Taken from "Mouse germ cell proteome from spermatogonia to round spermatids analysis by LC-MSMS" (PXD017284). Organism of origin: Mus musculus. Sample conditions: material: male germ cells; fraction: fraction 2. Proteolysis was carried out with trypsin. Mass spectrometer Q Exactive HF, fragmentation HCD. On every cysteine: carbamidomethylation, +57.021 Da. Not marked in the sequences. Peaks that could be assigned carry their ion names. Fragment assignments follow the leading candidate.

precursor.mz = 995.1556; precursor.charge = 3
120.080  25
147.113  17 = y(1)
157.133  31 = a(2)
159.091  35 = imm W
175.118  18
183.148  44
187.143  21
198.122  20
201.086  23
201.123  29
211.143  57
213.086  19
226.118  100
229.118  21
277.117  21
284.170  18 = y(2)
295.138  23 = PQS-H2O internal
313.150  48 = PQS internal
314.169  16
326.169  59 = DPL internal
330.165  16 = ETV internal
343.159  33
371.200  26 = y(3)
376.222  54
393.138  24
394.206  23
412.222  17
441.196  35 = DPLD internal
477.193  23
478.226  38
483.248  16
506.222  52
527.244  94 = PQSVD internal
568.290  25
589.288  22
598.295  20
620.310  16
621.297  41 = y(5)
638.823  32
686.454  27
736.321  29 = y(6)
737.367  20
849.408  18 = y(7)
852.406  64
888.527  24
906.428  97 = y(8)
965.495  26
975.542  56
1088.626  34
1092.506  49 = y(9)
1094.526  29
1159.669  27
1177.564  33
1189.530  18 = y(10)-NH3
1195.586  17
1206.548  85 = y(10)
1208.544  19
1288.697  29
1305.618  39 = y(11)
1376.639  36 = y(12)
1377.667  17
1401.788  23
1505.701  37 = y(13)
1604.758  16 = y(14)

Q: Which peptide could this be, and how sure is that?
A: ALPQSVDPLDIETVEAVNWGLDSYSHK 0.99

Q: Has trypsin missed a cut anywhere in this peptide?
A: No, none.

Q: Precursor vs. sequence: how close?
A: theoretical_mz=995.1610; error=-5.4 ppm.

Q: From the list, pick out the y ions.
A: y1, y2, y3, y5, y6, y7, y8, y9, y10, y11, y12, y13 and y14.

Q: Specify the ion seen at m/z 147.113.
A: m/z 147.113 is labelled y(1), which refers to the last residue (K), charge 1+.